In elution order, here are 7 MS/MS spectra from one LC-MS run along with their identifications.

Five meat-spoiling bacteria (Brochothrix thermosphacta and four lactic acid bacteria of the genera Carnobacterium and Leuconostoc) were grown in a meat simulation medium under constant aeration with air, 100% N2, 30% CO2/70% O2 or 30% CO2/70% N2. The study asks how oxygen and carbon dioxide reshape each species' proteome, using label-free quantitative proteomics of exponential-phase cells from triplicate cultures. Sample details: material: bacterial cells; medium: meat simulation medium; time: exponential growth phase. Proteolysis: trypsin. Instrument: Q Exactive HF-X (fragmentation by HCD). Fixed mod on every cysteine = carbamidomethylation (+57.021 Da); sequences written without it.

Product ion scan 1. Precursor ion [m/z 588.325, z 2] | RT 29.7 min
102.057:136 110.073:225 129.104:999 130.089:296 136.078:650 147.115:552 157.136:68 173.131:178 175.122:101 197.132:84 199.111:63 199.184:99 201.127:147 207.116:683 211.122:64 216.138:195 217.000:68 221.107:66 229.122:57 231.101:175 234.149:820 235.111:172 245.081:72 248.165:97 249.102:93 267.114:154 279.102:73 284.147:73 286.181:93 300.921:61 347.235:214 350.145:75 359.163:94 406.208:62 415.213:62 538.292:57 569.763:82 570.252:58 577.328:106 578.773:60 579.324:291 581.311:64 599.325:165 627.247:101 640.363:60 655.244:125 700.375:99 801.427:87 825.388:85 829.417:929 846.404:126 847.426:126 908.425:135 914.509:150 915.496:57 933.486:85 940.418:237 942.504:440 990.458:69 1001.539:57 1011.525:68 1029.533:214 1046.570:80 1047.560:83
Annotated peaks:
  147.115 y1
  234.149 y2
  347.235 y3
  577.328 y5
  599.325 b5
  700.375 b6
  829.417 b7
  415.213 b7^2
  942.504 b8
  1029.533 b9
  129.104 y1-H2O
  130.089 y1-NH3
  216.138 y2-H2O
  211.122 b2-NH3
  581.311 b5-H2O
  406.208 b7-H2O^2
  1011.525 b9-H2O
  801.427 a7
  914.509 a8
  1001.539 a9
  579.324 precursor-H2O^2
  102.057 imm. E
Peptide: ARELETEISK (confident, 99%)
Calculated monoisotopic mass: 1174.6194 Da | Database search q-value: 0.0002

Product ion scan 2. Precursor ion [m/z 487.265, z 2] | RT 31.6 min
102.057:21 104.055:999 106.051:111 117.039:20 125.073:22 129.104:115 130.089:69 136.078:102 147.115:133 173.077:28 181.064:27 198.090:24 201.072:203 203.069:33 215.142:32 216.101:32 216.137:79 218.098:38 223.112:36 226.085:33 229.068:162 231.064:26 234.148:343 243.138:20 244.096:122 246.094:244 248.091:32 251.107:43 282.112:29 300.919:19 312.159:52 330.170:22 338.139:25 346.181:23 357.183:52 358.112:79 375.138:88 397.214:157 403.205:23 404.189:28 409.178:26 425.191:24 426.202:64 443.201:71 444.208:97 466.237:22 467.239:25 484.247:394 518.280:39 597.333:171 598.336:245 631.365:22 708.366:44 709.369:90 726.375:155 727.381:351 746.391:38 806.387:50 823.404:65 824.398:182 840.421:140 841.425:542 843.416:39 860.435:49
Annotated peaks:
  147.115 y1
  518.280 y4
  631.365 y5
  746.391 y6
  860.435 y7
  129.104 y1-H2O
  130.089 y1-NH3
  843.416 y7-NH3
Peptide: INDISHFK (probable, 90%)
Calculated monoisotopic mass: 972.5029 Da | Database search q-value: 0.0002
Likely co-fragmented peptide: MNELSYSK/2 at m/z 486.24, with y2 234.148, b2 246.094, b3 375.138, y3 397.214, y4 484.247, y5 597.333, y6 726.375, y7 840.421

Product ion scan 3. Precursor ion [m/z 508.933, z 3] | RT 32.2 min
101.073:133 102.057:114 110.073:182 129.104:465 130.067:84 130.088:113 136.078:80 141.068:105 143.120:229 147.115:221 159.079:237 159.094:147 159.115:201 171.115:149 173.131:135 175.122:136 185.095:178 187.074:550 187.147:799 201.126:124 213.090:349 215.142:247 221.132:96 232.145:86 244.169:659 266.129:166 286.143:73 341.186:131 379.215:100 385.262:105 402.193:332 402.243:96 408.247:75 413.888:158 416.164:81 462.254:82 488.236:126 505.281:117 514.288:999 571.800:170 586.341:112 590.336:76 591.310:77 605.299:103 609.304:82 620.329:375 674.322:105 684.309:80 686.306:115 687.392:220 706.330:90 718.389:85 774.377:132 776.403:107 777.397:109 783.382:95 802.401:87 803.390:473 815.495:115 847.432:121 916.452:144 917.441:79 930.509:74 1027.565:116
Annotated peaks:
  175.122 y1
  385.262 y3
  586.341 y5
  687.392 y6
  815.495 y7
  408.247 y7^2
  930.509 y8
  1027.565 y9
  514.288 y9^2
  571.800 y10^2
  620.329 y11^2
  413.888 y11^3
  187.074 b2
  286.143 b3
  505.281 y9-H2O^2
  159.079 a2
  341.186 int. PDK
  102.057 imm. E
Peptide: GEVPDPDKTSNPIR (confident, 99%)
Calculated monoisotopic mass: 1523.7580 Da | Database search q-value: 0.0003

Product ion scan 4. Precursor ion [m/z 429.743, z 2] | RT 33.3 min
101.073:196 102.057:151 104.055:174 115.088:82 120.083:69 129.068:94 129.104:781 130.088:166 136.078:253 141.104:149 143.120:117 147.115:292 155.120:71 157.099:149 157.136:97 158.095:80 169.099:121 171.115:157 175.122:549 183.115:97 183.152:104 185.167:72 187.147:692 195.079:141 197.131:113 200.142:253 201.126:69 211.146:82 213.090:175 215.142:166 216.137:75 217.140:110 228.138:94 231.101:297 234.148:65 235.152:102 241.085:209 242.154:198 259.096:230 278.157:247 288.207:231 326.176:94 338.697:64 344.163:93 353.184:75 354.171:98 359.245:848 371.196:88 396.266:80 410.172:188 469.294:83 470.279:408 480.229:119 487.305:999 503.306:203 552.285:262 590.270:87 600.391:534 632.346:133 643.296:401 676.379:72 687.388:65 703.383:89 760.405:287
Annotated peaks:
  175.122 y1
  288.207 y2
  359.245 y3
  487.305 y4
  600.391 y5
  259.096 b2
  158.095 y1-NH3
  469.294 y4-H2O
  470.279 y4-NH3
  241.085 b2-H2O
  354.171 b3-H2O
  102.057 a1
  231.101 a2
  353.184 int. EIQ-H2O
  371.196 int. EIQ
  101.073 imm. Q
Peptide: EEIQALR (probable, 95%)
Calculated monoisotopic mass: 857.4607 Da | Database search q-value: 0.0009

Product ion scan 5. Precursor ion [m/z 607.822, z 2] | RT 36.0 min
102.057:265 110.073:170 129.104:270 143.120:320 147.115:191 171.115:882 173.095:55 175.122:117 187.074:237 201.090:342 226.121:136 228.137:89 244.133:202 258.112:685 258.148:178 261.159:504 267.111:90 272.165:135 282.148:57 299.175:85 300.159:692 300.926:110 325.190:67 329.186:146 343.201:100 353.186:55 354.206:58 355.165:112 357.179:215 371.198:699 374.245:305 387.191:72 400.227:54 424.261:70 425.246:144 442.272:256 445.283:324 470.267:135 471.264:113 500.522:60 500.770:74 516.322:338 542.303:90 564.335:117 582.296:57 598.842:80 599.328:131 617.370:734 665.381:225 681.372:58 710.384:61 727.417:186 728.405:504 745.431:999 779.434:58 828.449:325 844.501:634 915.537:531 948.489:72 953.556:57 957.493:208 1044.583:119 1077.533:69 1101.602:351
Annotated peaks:
  175.122 y1
  564.335 y4
  665.381 y5
  828.449 y6
  957.493 y7
  258.148 b3
  387.191 b4
  102.057 imm. E
Peptide: SGLEYTFNKR (probable, 90%)
Calculated monoisotopic mass: 1213.6091 Da | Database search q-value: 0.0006
Likely co-fragmented peptide: LGEAVQTAALNK/2 at m/z 607.85, with y1 147.115, b2 171.115, y2 261.159, b3 300.159, b4 371.198, y3 374.245, y4 445.283, b5 470.267, y5 516.322, y6 617.370, y7 745.431, y8 844.501, y9 915.537, y10 1044.583, y11 1101.602

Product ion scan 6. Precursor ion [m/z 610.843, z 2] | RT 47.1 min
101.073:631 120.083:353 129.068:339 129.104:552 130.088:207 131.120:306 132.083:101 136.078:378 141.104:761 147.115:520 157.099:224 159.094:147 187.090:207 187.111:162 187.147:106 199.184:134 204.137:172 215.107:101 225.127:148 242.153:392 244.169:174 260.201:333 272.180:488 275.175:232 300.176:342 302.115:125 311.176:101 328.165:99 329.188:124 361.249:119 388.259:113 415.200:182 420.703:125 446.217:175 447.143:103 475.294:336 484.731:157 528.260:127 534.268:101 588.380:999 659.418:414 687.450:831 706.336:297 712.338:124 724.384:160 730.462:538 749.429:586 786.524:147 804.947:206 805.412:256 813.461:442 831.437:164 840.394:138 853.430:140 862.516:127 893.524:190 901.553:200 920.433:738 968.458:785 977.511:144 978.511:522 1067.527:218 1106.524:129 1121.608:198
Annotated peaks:
  147.115 y1
  204.137 y2
  275.175 y3
  388.259 y4
  588.380 y6
  659.418 y7
  730.462 y8
  893.524 y9
  1121.608 y12
  157.099 b2
  328.165 b4
  130.088 y1-NH3
  187.111 y2-NH3
  129.104 a2
  242.153 int. LAG
  136.078 imm. Y
Peptide: VGGNYAASLLAGK (confident, 99%)
Calculated monoisotopic mass: 1219.6561 Da | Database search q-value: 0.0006

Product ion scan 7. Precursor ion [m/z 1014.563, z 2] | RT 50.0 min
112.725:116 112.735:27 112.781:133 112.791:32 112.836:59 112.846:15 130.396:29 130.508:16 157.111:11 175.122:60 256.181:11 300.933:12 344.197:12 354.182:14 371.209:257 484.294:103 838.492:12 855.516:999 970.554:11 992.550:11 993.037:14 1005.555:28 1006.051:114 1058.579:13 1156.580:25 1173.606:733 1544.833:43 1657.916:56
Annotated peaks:
  175.122 y1
  855.516 y8
  970.554 y9
  1544.833 y14
  1657.916 y15
  256.181 b2
  371.209 b3
  484.294 b4
  1058.579 b9
  1173.606 b10
  157.111 y1-H2O
  344.197 y3-NH3
  838.492 y8-NH3
  354.182 b3-NH3
  1156.580 b10-NH3
  1005.555 precursor-H2O^2
  1006.051 precursor-NH3^2
Peptide: RVDIPSYQVDPGQVISVR (probable, 90%)
Calculated monoisotopic mass: 2027.0800 Da | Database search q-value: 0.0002